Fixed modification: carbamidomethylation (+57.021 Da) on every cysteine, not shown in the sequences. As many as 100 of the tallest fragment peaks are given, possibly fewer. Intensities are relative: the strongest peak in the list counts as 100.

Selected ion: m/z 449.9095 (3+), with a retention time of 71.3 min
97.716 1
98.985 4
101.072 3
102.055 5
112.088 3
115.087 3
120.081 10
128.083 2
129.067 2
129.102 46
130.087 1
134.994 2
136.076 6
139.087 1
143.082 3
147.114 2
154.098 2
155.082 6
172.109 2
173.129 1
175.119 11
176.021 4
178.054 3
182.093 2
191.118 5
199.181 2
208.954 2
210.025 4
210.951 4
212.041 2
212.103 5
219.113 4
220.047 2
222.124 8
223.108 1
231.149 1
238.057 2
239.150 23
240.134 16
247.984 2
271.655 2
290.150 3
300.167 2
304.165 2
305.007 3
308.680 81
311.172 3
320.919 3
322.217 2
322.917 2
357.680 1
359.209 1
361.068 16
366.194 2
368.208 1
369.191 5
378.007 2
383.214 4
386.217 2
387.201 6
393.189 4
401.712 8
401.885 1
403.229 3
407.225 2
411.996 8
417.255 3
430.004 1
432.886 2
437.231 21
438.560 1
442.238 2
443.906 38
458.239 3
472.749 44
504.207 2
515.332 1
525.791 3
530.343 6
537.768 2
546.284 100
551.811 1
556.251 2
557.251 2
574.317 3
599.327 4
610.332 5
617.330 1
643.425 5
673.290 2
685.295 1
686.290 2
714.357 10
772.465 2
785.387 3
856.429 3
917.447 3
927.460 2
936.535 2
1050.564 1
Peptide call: QKFAAADGRVER
Match probability: 0.99
Modified residues: none; Error: +0.9 ppm; Matched intensity: 66%; Cleavages seen: 10 of 11; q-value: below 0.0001; Source protein: Large ribosomal subunit protein bL31B (rpmE2, P66195); Taxon: Staphylococcus aureus; Observed mass: 1346.707 Da
Peak identities: a_1 101.07, E immonium 102.06, R-17 immonium 112.09, internal AA-28 115.09, b_2-18(2+) 120.08, internal AA 143.08, y_1 175.12, internal FA-28 191.12, internal FA 219.11, b_2-18 239.15, b_2-17 240.13, y_4-17(2+) 271.66, internal FAA 290.15, b_6-18(2+) 300.17, y_2 304.17, y_5(2+) 308.68, b_7-18(2+) 357.68, y_6(2+) 366.19, b_3-18 386.22, b_3-17 387.20, y_7(2+) 401.71, y_3 403.23, y_11(3+) 407.23, y_8(2+) 437.23, internal GRVE 442.24, p-18(3+) 443.91, b_4-17 458.24, y_9(2+) 472.75, y_10-17(2+) 537.77, y_10(2+) 546.28, b_6-18 599.33, y_11(2+) 610.33, b_7-18 714.36, y_7-17 785.39, y_8-17 856.43, y_9-17 927.46

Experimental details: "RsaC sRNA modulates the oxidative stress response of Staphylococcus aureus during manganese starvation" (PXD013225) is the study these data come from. The sample is from Staphylococcus aureus. Conditions of this sample: material: cytoplasmic proteins; method: label-free nanoLC-MS/MS. The digestion used trypsin.